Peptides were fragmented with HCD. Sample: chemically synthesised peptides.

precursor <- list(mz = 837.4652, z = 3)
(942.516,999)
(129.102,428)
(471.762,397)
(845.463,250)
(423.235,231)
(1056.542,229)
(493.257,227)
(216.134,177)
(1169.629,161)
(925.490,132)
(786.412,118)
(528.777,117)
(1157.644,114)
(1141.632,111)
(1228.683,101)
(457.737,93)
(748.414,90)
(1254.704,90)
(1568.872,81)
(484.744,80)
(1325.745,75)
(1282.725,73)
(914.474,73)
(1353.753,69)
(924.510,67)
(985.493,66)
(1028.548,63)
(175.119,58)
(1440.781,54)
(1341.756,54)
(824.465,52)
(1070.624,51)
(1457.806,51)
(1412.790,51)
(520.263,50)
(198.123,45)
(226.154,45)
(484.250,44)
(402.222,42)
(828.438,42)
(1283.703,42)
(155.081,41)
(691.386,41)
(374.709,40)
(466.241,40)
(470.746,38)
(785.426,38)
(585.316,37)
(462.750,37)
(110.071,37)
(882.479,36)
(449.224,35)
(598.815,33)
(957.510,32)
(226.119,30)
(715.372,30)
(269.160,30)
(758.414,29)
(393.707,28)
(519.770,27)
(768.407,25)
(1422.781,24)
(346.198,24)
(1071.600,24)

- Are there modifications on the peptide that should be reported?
  No, none to report.

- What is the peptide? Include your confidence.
  - ITRETNAQAALLASKPPGPKGFSR [0.99]

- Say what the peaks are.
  {"175.119": "y1 +R", "466.241": "y4 +GFS", "691.386": "y6 +PK", "346.198": "y6^2", "748.414": "y7 +G", "374.709": "y7^2", "845.463": "y8 +P", "423.235": "y8^2", "942.516": "y9 +P", "471.762": "y9^2", "1070.624": "y10 +K", "1157.644": "y11 +S", "1228.683": "y12 +A", "1341.756": "y13 +L", "715.372": "b6", "786.412": "b7 +A", "393.707": "b7^2", "914.474": "b8 +Q", "457.737": "b8^2", "985.493": "b9 +A", "493.257": "b9^2", "1056.542": "b10 +A", "528.777": "b10^2", "1169.629": "b11 +L", "585.316": "b11^2", "1282.725": "b12 +L", "1353.753": "b13 +A", "1440.781": "b14 +S", "1568.872": "b15 +K", "828.438": "y8-NH3", "924.510": "y9-H2O", "925.490": "y9-NH3", "462.750": "y9-H2O^2", "768.407": "b7-H2O", "449.224": "b8-NH3^2", "484.250": "b9-H2O^2", "484.744": "b9-NH3^2", "519.770": "b10-H2O^2", "520.263": "b10-NH3^2", "1422.781": "b14-H2O", "824.465": "b16-H2O^2", "758.414": "a7", "957.510": "a9", "1028.548": "a10", "1141.632": "a11", "1412.790": "a14", "155.081": "int PG", "198.123": "int SK-H2O", "216.134": "int SK", "226.154": "int KP"}

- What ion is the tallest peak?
  The ion y9 gives the peak at m/z 942.516; it corresponds to the last 9 residues (PPGPKGFSR), charge 1+.

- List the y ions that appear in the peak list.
  y1, y4, y6, y7, y8, y9, y10, y11, y12 and y13.